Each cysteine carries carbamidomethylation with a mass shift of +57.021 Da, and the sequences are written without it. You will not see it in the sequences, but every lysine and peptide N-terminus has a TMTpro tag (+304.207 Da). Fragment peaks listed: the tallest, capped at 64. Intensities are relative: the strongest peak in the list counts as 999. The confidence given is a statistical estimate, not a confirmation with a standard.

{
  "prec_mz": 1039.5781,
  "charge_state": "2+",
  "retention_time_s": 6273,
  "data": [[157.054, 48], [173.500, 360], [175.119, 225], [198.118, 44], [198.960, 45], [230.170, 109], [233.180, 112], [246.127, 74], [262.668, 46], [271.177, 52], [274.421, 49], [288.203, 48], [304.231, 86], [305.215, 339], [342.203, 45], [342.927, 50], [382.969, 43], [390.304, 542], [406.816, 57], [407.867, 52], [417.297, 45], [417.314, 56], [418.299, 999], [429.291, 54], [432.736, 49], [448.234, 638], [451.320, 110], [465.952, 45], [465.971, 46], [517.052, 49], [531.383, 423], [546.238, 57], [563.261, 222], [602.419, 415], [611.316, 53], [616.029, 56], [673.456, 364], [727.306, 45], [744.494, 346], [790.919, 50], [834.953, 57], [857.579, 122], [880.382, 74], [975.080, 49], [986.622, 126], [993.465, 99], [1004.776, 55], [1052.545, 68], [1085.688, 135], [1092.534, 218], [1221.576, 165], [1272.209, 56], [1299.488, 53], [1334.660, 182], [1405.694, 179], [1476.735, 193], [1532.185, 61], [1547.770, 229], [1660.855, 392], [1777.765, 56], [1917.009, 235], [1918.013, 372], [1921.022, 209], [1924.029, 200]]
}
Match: ILAAAIEVLSTEDCIR (99%)
Formula: C84[13C]7H157N21[15N]2O29S
Calculated monoisotopic mass: 2077.1414 Da
Mass error: +0.1 ppm
Explained intensity: 67%
Cleavages seen: 13 of 15
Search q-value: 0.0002
Protein: Probable proline--tRNA ligase, mitochondrial (Pars2, Q5M7W7)
Position in protein: 347-362
Organism: Rattus norvegicus
Observed mass: 2077.142 Da
Peak identities:
175.12,y1
288.20,y2
448.23,y3
563.26,y4
880.38,y7
993.47,y8
1092.53,y9
1221.58,y10
1334.66,y11
1405.69,y12
1476.74,y13
1547.77,y14
1660.86,y15
418.30,b1
531.38,b2
602.42,b3
673.46,b4
744.49,b5
857.58,b6
986.62,b7
1085.69,b8
271.18,y2-NH3
546.24,y4-NH3
390.30,a1
342.20,int(IEV)
305.22,tag ion

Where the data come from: Species sampled: Rattus norvegicus. The sample: material: whole brain. The digestion used trypsin. For these measurements the instrument was Orbitrap Fusion and fragmentation was done by HCD.